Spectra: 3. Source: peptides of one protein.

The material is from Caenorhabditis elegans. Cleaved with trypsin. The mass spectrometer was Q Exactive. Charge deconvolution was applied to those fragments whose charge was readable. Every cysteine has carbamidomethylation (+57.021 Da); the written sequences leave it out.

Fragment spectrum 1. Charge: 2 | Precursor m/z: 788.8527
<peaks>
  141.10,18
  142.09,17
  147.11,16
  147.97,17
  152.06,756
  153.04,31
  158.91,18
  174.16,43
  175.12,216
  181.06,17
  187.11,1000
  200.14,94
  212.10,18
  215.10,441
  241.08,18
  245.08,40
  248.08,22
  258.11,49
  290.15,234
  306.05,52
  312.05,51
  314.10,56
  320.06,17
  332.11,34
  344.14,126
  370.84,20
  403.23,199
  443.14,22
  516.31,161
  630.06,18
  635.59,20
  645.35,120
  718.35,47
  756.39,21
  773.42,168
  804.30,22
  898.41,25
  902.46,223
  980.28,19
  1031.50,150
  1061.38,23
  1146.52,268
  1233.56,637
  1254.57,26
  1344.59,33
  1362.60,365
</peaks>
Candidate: DVESDEEQELIDR
ID confidence: 99%
Matched peaks:
| m/z | ion |
|---|---|
| 187.11 | a2 |
| 1233.56 | y10 |
| 215.10 | b2 |
| 1362.60 | y11 |
| 1146.52 | y9 |
| 290.15 | y2 |
| 902.46 | y7 |
| 175.12 | y1 |
| 403.23 | y3 |
| 773.42 | y6 |
| 516.31 | y4 |
| 1031.50 | y8 |
| 344.14 | b3 |
| 645.35 | y5 |
| 314.10 | int. ESD-H2O |
| 258.11 | int. EQ |
| 245.08 | int. DE |
| 332.11 | int. ESD |
| 1344.59 | y11-H2O |
| 1061.38 | b9 |
| 756.39 | y6-NH3 |

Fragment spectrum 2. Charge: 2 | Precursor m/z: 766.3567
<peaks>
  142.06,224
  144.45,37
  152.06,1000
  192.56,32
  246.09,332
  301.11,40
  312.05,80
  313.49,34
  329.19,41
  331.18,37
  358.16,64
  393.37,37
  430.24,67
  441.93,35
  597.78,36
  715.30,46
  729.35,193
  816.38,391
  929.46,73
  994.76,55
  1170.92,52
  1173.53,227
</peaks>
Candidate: MNIDEISPSDTPGR
ID confidence: 99%
Matched peaks:
| m/z | ion |
|---|---|
| 816.38 | y8 |
| 246.09 | b2 |
| 1173.53 | y11 |
| 729.35 | y7 |
| 929.46 | y9 |
| 430.24 | y4 |
| 358.16 | int. IDE |
| 329.19 | y3 |
| 331.18 | a3 |

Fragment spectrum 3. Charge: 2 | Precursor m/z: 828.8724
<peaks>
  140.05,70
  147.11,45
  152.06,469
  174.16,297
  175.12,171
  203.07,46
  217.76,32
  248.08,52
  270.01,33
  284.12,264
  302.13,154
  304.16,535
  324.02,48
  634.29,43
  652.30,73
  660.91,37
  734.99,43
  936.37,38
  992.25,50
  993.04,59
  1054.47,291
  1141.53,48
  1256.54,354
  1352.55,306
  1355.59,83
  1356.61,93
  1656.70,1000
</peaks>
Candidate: DSVVDSPFSAENFDK
ID confidence: 99%
Matched peaks:
| m/z | ion |
|---|---|
| 1256.54 | y11 |
| 1054.47 | y9 |
| 284.12 | b3-H2O |
| 302.13 | b3 |
| 1355.59 | y12 |
| 652.30 | y5 |
| 1141.53 | y10 |
| 203.07 | b2 |
| 147.11 | y1 |
| 634.29 | y5-H2O |

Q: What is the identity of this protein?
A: Early ELOngation arrest (eelo-1, Q9BKQ7).

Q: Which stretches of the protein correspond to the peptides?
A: DVESDEEQELIDR (132-144), MNIDEISPSDTPGR (156-169), DSVVDSPFSAENFDK (170-184).

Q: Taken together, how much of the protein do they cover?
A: Coverage by residue: 42 of 297 (14%).